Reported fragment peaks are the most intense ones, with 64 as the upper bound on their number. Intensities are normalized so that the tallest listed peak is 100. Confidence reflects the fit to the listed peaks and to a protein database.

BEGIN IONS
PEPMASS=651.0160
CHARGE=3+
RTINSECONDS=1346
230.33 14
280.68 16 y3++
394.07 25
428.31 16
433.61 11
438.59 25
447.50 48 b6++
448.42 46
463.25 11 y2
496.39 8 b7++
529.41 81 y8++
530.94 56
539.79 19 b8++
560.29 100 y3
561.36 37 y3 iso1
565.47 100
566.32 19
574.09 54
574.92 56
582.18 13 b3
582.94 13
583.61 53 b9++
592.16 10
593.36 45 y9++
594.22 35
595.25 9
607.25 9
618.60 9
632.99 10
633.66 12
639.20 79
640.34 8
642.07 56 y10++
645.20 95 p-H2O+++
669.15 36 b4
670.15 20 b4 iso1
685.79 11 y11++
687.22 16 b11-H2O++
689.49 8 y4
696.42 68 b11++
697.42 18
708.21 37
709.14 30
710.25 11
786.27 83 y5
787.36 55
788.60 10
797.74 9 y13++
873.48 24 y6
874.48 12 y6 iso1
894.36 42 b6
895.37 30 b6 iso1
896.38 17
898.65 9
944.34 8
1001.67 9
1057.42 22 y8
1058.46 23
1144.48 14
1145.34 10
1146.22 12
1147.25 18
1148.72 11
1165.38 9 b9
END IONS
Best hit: [TMT6plex]-QSHSPQPSSPEPSK[TMT6plex] (prob. 0.99)
Mods: a TMT 6/10/11-plex tag on the N-terminus and a TMT 6/10/11-plex tag on K14
Formula: C78[13C]8H137N21[15N]2O28
Calculated monoisotopic mass: 1950.0212 Da
Cleavages seen: 11 of 13
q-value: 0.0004
Source protein: Junctophilin-1 (Jph1, Q9ET80)
Species: Mus musculus
Observed mass: 1950.026 Da

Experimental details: Organisms in this study: Homo sapiens and Mus musculus. Sample details: material: hippocampus; tmt channels: Ubqln2 knockout and wild type littermates mixed; method: TMT10-plex SPS-MS3, Orbitrap Fusion; fraction: 10. Proteins were digested with trypsin. Fragmentation | CID. Fragments were measured at unit resolution, so match them within 0.5 m/z.